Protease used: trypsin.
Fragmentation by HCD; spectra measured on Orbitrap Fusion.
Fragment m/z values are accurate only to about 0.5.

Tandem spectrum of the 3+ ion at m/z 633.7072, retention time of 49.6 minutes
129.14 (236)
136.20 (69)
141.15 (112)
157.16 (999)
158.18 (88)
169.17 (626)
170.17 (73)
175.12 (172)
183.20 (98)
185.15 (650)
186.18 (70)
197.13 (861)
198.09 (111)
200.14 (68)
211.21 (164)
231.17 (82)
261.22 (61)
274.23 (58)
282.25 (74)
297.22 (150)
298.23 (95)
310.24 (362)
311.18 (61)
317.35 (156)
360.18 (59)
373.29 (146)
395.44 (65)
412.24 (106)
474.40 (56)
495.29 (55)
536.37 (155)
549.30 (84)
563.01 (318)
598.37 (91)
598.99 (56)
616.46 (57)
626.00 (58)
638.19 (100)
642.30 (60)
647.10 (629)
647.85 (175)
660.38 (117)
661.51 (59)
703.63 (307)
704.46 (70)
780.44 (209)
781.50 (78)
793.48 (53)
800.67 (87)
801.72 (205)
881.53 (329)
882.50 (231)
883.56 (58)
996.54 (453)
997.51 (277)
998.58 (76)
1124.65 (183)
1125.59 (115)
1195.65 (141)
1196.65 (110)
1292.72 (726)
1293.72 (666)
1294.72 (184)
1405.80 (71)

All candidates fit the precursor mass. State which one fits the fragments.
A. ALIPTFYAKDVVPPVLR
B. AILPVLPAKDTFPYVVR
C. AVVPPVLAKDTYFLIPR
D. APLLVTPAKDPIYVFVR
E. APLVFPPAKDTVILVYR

B, that is, AILPVLPAKDTFPYVVR.

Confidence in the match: almost certain
Peak assignments: imm. Y at 136.20; a2 or y1-H2O at 157.16; y1 at 175.12; b2 at 185.15; y2 at 274.23; y5(2+) at 317.35; y3 at 373.29; b4 at 395.44; y4 at 536.37; y9(2+) at 563.01; y10(2+) at 598.37; y5-NH3 at 616.46; y11(2+) at 647.10; y12(2+) at 703.63; y6 at 780.44; y6+i at 781.50; y14(2+) at 801.72; y7 at 881.53; y7+i at 882.50; y8 at 996.54; y8+i at 997.51; y9 at 1124.65; y9+i at 1125.59; y10 at 1195.65; y10+i at 1196.65; y11 at 1292.72; y11+i at 1293.72; y12 at 1405.80